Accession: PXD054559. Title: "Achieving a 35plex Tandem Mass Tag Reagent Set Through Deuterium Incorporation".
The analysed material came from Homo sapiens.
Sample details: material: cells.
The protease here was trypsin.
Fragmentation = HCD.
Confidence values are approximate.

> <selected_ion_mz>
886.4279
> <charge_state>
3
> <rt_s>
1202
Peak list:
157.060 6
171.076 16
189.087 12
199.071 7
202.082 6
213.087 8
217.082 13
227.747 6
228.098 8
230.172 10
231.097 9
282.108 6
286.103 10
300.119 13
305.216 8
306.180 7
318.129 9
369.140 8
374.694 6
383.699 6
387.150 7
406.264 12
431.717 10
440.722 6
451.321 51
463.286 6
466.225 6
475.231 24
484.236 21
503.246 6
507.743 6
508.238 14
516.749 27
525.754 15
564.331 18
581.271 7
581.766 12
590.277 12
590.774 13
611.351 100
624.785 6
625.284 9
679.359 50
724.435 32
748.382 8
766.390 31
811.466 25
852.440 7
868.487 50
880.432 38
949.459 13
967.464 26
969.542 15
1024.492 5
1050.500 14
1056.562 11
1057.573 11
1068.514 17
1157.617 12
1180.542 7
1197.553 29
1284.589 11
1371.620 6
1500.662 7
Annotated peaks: 451.321 (y1 +K[+304.2071]); 611.351 (y2 +C[+57.0215]); 306.180 (y2^2); 724.435 (y3 +L); 811.466 (y4 +S); 868.487 (y5 +G); 969.542 (y6 +T); 1056.562 (y7 +S); 1157.617 (y8 +T); 406.264 (b1 +[+304.2071]-T); 463.286 (b2 +G); 564.331 (b3 +T); 679.359 (b4 +D); 766.390 (b5 +S); 880.432 (b6 +N); 967.464 (b7 +S); 1068.514 (b8 +T); 1197.553 (b9 +E); 1284.589 (b10 +S); 1371.620 (b11 +S); 1500.662 (b12 +E); 748.382 (b5-H2O); 949.459 (b7-H2O); 1050.500 (b8-H2O); 852.440 (a6); 171.076 (ST-H2O internal); 189.087 (ST internal); 199.071 (TD-H2O internal); 202.082 (SN internal); 213.087 (TE-H2O internal); 217.082 (TD internal); 231.097 (TE internal); 300.119 (STE-H2O internal); 318.129 (STE internal); 305.216 (tag ion); 1057.573 (y7 13C)
Peptide: [+304.2071]-TGTDSNSTESSETSTGSLC[+57.0215]K[+304.2071] (almost certain, 99%)
Chemical formula: C93[13C]14H179N25[15N]4O46S; Monoisotopic mass: 2656.2631 Da; Bond coverage: 19 of 19; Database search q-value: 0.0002; Protein match: Formin-binding protein 4 (FNBP4, Q8N3X1); Order not shown by the fragments: none